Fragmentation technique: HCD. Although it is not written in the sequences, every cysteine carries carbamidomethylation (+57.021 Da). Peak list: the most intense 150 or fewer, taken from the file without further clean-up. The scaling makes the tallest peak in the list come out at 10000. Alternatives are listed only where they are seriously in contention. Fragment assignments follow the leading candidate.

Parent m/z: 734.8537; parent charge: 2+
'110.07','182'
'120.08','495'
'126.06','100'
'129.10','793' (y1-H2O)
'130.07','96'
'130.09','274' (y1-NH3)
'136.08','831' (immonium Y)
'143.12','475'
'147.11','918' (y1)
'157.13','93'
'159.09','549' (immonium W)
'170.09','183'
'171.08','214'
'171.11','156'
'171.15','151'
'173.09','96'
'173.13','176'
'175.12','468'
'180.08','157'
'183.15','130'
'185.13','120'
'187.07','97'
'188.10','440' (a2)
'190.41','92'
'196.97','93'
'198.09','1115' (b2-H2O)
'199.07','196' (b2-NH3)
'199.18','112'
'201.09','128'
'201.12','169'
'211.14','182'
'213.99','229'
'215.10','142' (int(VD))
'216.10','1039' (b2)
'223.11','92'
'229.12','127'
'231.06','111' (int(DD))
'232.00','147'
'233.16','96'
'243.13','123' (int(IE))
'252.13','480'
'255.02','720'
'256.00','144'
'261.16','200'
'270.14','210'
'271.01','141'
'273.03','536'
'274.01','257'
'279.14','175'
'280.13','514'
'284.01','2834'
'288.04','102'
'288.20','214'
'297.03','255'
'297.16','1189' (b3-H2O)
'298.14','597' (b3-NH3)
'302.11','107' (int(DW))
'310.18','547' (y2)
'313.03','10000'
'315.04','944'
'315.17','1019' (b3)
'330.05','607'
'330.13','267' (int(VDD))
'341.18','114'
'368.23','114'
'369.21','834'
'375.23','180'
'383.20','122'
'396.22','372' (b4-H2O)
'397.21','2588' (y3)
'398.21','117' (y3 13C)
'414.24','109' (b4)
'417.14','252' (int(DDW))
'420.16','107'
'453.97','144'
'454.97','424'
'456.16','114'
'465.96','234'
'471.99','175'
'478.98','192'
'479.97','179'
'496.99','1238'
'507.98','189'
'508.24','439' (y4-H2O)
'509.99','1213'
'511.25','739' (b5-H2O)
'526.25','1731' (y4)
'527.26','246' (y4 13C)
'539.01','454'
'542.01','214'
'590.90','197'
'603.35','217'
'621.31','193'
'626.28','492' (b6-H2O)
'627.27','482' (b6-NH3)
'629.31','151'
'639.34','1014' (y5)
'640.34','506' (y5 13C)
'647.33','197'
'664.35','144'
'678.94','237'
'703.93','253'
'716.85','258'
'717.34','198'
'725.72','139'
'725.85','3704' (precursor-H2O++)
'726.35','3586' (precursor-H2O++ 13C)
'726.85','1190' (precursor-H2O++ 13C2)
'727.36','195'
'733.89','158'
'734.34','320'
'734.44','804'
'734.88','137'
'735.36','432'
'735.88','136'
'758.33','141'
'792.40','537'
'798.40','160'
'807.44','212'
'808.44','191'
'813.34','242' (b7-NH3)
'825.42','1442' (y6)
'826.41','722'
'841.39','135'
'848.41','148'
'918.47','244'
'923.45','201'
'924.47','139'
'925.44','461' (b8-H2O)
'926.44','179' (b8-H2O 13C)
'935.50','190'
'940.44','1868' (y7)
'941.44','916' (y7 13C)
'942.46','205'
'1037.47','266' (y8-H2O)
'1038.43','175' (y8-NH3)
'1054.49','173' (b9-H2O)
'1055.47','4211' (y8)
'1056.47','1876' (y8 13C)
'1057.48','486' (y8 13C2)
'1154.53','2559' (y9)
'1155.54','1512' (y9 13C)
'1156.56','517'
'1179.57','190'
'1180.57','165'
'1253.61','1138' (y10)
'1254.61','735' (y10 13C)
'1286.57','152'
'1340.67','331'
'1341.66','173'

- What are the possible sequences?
  1. QSVVDDWIESYK 99%

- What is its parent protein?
  Cohesin subunit SA-1 (STAG1, Q8WVM7), residues 99 to 110 (other genes whose proteins hold it: 1).

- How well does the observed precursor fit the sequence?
  The theoretical m/z is 734.8514, which gives an error of +3.2 ppm.